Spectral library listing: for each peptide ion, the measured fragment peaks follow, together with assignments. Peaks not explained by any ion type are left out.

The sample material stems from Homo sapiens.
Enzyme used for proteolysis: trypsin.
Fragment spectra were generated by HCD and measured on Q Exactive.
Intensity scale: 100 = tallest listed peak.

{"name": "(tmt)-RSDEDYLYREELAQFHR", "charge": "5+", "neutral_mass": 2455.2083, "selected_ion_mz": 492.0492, "peakList": [[120.081, 40, "imm. F"], [136.076, 34, "imm. Y"], [156.592, 9, "y2^2"], [158.092, 9, "y1-NH3"], [175.119, 76, "y1"], [230.127, 7, "y3^2"], [230.170, 12, "cleaved tag"], [285.134, 12, "int FH"], [294.167, 7, "y2-H2O"], [294.669, 67, "b3^2"], [295.151, 14, "y2-NH3"], [312.178, 54, "y2"], [359.190, 15, "b4^2"], [416.703, 98, "b5^2"], [459.246, 53, "y3"], [476.576, 14, "b9^3"], [498.235, 30, "b6^2"], [519.593, 16, "b10^3"], [519.924, 19, "b10^3+i"], [554.776, 19, "b7^2"], [562.603, 100, "b11^3"], [570.278, 35, "y4-NH3"], [571.305, 8, "b3-NH3"], [587.305, 16, "y4"], [600.299, 17, "b12^3"], [623.978, 14, "b13^3"], [658.340, 13, "y5"], [705.844, 7, "b9-NH3^2"], [770.368, 7, "b10-NH3^2"], [815.373, 12, "b5-NH3"], [832.399, 9, "b5"], [834.894, 9, "b11-NH3^2"], [835.389, 10, "b11-NH3^2+i"], [843.401, 27, "b11^2"]]}
P(correct): 0.99

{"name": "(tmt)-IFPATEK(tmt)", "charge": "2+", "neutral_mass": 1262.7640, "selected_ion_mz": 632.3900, "peakList": [[120.081, 8, "imm. F"], [230.170, 100, "cleaved tag"], [245.129, 1, "int FP"], [270.145, 3, "int PAT"], [315.259, 31, "a1"], [343.254, 47, "b1"], [376.275, 31, "y1"], [462.327, 7, "a2"], [490.322, 27, "b2"], [505.318, 10, "y2"], [606.365, 13, "y3"], [630.419, 2, "a4"], [658.410, 2, "b4"], [677.404, 9, "y4"], [759.466, 2, "b5"], [774.455, 52, "y5"], [921.523, 26, "y6"]]}
P(correct): 0.99

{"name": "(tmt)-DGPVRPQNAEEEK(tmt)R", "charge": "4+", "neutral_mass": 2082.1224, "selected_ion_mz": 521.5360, "peakList": [[158.092, 23, "y1-NH3"], [175.119, 62, "y1"], [230.170, 100, "cleaved tag"], [266.692, 68, "y2^2"], [331.213, 11, "y3^2"], [345.197, 43, "b1"], [377.723, 15, "b5^2"], [395.733, 17, "y4^2"], [402.218, 59, "b2"], [547.299, 17, "b8^2"], [552.795, 13, "y7^2"], [570.344, 16, "a4"], [580.318, 67, "y13^3"], [598.340, 19, "b4"], [608.310, 19, "y8-NH3^2"], [637.010, 10, "b13^3"], [637.342, 14, "b13^3+i"], [647.341, 27, "b10^2"], [665.350, 66, "y9^2"], [711.861, 16, "b11^2"], [737.411, 15, "b5-NH3"]]}
P(correct): 0.99